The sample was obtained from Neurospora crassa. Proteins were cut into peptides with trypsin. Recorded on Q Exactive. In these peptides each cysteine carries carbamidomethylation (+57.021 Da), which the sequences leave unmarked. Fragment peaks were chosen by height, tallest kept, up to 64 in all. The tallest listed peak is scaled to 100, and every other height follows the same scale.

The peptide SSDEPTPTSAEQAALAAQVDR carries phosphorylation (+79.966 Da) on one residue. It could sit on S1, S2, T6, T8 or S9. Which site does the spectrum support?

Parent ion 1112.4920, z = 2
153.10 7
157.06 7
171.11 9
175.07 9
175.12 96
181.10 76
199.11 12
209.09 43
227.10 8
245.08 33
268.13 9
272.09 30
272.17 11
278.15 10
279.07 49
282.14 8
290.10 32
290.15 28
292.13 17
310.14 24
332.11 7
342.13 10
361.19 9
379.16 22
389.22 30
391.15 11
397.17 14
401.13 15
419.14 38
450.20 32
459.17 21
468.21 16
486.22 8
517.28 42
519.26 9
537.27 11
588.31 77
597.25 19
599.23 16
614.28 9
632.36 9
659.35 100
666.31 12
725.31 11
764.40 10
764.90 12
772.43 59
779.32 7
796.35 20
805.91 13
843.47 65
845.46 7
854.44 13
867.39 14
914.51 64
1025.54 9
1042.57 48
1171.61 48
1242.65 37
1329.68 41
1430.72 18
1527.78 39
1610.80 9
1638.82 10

The modification is placed on T6, which gives SSDEPT(ph)PTSAEQAALAAQVDR. The ion evidence from y(15) 2+ at 764.40, y(14) at 1430.72 and y(15) at 1527.78 matches a modified T6 and not a modification on T8. With the modification on T6 there is a fit to y(13) at 1329.68, y(14) at 1430.72 and y(15) at 1527.78; with it on S9 there is not. There is a fit between b(2) at 175.07, b(3) at 290.10 and b(4) at 419.14 and T6, and none between b(2) at 175.07, b(3) at 290.10 and b(4) at 419.14 and S2.

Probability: 99%
Annotated peaks: 157.06 [b(2)-H2O], 171.11 [internal PT-CO], 175.07 [b(2)], 175.12 [y(1)], 181.10 [internal PT-H2O], 199.11 [internal PT], 209.09 [internal EP-H2O], 227.10 [internal EP], 245.08 [internal DE], 272.09 [b(3)-H2O], 279.07 [internal PT(ph)], 290.10 [b(3)], 290.15 [y(2)], 332.11 [internal SDE], 342.13 [internal DEP], 389.22 [y(3)], 391.15 [a(4)], 401.13 [b(4)-H2O], 419.14 [b(4)], 486.22 [internal PTSAE], 517.28 [y(4)], 588.31 [y(5)], 599.23 [b(6)-H3PO4], 614.28 [internal PTSAEQ], 659.35 [y(6)], 764.40 [y(15) 2+], 764.90 [y(15) 2+ isotope], 772.43 [y(7)], 805.91 [y(16)-H3PO4 2+], 843.47 [y(8)], 854.44 [y(17)-H3PO4 2+], 914.51 [y(9)], 1025.54 [y(10)-NH3], 1042.57 [y(10)], 1171.61 [y(11)], 1242.65 [y(12)], 1329.68 [y(13)], 1430.72 [y(14)], 1527.78 [y(15)]